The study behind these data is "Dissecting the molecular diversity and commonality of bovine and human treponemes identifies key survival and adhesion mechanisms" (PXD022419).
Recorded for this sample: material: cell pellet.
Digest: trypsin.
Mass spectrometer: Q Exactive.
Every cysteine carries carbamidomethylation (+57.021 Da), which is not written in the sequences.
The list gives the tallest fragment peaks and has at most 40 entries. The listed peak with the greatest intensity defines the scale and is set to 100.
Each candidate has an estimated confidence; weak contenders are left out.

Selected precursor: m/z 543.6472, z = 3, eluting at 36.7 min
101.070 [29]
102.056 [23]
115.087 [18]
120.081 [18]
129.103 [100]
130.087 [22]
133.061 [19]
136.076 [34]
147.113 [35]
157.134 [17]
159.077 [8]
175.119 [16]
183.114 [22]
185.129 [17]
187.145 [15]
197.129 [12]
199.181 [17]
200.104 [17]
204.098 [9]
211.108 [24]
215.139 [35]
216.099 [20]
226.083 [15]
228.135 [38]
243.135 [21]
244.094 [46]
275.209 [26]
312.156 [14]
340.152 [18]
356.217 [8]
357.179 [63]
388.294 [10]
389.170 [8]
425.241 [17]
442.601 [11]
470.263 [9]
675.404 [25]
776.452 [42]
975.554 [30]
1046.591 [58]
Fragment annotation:
- y1 +K, 147.11
- y2 +K, 275.21
- y3 +I, 388.29
- y6 +GTE, 675.40
- y7 +T, 776.45
- y9 +AQ, 975.55
- y10 +A, 1046.59
- b2 +IN, 228.14
- b3 +E, 357.18
- b4 +L, 470.26
- y1-18, 129.10
- y1-17, 130.09
- b2-17, 211.11
- b3-17, 340.15
- int(IA-28), 157.13
- int(TG), 159.08
- int(IA), 185.13
- int(AQ), 200.10
- int(EL-28), 215.14
- int(NE-28), 216.10
- int(NE-18), 226.08
- int(EL), 243.14
- int(NE), 244.09
- int(ELI), 356.22
- int(TGTE), 389.17
- Q immonium, 101.07
- E immonium, 102.06
Proposed peptide: INELIAAQTGTEIKK
Probability: 99%
Other possibilities: n/a
Calculated monoisotopic mass: 1627.9145 Da
Mass error: +3.2 ppm
Share of listed intensity explained: 78%
Bond coverage: 10 of 14
Source protein: ATP-dependent Clp protease proteolytic subunit (clpP, A0A0B7GZ26)
Residues: 148-162
Residues whose order the peaks leave open: I1-N2, A7-Q8, G10-E12